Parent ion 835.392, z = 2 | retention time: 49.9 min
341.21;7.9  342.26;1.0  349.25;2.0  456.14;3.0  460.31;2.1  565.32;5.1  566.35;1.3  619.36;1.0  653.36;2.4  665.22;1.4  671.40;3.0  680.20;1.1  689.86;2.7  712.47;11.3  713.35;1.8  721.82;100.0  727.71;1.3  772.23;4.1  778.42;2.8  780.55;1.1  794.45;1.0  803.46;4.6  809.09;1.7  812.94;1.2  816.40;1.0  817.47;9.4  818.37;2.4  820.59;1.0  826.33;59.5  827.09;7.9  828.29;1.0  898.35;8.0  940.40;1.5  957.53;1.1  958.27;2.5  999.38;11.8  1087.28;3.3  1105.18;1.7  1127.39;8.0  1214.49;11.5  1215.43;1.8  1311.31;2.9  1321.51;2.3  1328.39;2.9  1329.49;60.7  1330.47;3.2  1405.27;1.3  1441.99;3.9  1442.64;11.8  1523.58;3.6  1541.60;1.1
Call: NIIN(+0.98)SQTWM(+15.99)SETTK
Estimated confidence: very high, 98%
Matched intensity: 84%
Backbone bonds with an ion: 11 of 13
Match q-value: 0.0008
From protein: Putative endopeptidase (SAMN02745229_03745, A0A1M6EM26)
Position in protein: 402-415
Protein's organism: Butyrivibrio fibrisolvens
Neutral mass: 1668.769 Da
Stretches of unproven order: S10-E11
Fragment annotation:
341.21;7.9(b3+)  342.26;1.0(none)  349.25;2.0(none)  456.14;3.0(b4+)  460.31;2.1(y4-H2O+)  565.32;5.1(y5+)  566.35;1.3(y5+ 13C)  619.36;1.0(none)  653.36;2.4(b6-H2O+)  665.22;1.4(none)  671.40;3.0(b6+)  680.20;1.1(none)  689.86;2.7(none)  712.47;11.3(y6+)  713.35;1.8(y6+ 13C)  721.82;100.0(y12++)  727.71;1.3(none)  772.23;4.1(b7+)  778.42;2.8(y13++)  780.55;1.1(none)  794.45;1.0(none)  803.46;4.6(none)  809.09;1.7(none)  812.94;1.2(none)  816.40;1.0(none)  817.47;9.4(none)  818.37;2.4(none)  820.59;1.0(none)  826.33;59.5(prec-H2O++)  827.09;7.9(none)  828.29;1.0(none)  898.35;8.0(y7+)  940.40;1.5(b8-H2O+)  957.53;1.1(none)  958.27;2.5(none)  999.38;11.8(y8+)  1087.28;3.3(none)  1105.18;1.7(none)  1127.39;8.0(y9+)  1214.49;11.5(y10+)  1215.43;1.8(y10+ 13C)  1311.31;2.9(none)  1321.51;2.3(b11+)  1328.39;2.9(none)  1329.49;60.7(y11+)  1330.47;3.2(y11+ 13C)  1405.27;1.3(none)  1441.99;3.9(none)  1442.64;11.8(y12+)  1523.58;3.6(b13+)  1541.60;1.1(none)

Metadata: The sample: medium: YCFA medium. Digest: trypsin. Fragmentation = CID. Fragments were measured at unit resolution, so match them within 0.5 m/z.